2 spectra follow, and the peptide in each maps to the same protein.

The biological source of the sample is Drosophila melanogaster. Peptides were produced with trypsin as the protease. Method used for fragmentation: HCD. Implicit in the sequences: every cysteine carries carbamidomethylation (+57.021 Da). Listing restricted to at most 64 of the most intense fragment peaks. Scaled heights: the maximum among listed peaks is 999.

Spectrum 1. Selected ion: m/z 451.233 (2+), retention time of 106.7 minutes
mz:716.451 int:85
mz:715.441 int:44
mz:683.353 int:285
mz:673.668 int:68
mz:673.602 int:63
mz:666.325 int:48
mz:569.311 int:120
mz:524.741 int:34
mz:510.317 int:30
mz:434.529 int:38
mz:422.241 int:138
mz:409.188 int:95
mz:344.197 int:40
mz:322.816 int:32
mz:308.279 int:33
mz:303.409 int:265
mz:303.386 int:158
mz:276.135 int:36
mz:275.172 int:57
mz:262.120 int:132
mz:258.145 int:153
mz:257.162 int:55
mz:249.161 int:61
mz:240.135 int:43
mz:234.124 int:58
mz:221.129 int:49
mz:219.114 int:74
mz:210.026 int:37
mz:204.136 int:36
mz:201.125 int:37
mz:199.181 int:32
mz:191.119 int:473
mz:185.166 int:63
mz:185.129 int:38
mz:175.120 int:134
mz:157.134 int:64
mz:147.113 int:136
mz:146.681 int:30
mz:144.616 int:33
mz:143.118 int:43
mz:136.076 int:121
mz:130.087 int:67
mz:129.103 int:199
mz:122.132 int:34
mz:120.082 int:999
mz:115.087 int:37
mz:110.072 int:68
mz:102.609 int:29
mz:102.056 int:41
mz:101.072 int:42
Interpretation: AFNFFQK
How sure: firm, 99%
Fragment annotation:
  147.11 y1
  275.17 y2
  422.24 y3
  569.31 y4
  683.35 y5
  219.11 b2
  129.10 y1-H2O
  130.09 y1-NH3
  257.16 y2-H2O
  258.15 y2-NH3
  666.33 y5-NH3
  191.12 a2
  234.12 int. FN-CO
  262.12 int. FN
  276.14 int. FQ
  409.19 int. FNF
  101.07 Q immonium
  120.08 F immonium

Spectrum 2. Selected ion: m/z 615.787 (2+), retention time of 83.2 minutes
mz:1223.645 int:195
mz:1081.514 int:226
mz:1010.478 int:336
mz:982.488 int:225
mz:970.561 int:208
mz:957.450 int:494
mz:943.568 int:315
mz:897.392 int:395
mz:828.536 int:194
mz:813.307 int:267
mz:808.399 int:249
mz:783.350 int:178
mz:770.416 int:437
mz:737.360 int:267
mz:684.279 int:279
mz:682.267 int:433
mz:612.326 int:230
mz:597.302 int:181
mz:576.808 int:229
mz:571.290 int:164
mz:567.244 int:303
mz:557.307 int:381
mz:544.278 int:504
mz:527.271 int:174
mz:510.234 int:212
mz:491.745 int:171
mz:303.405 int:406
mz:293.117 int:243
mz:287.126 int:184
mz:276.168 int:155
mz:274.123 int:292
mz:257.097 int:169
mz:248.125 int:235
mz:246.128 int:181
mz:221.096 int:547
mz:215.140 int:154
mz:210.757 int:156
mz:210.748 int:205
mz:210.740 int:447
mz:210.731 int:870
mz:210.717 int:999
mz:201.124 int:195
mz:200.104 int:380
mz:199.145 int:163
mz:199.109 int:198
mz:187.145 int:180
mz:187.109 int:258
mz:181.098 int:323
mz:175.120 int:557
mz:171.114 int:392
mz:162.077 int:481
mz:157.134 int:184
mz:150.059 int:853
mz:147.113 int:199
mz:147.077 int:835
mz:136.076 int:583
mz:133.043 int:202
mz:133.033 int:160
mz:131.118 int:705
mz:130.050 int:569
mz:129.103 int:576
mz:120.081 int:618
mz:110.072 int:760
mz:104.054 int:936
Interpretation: LCSGEHVGGLAM
How sure: firm, 99%
Fragment annotation:
  150.06 y1
  221.10 y2
  957.45 y10
  274.12 b2
  684.28 b6
  783.35 b7
  897.39 b9
  1010.48 b10
  1081.51 b11
  246.13 a2
  982.49 a10
  104.05 M immonium
  110.07 H immonium
  133.04 C(cam) immonium

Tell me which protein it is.
Isovaleryl-CoA dehydrogenase, mitochondrial (Ivd, Q9VSL9).

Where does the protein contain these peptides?
AFNFFQK (50-56), LCSGEHVGGLAM (150-161).

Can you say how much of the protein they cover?
The coverage comes to 19 of 420 residues, or 5%.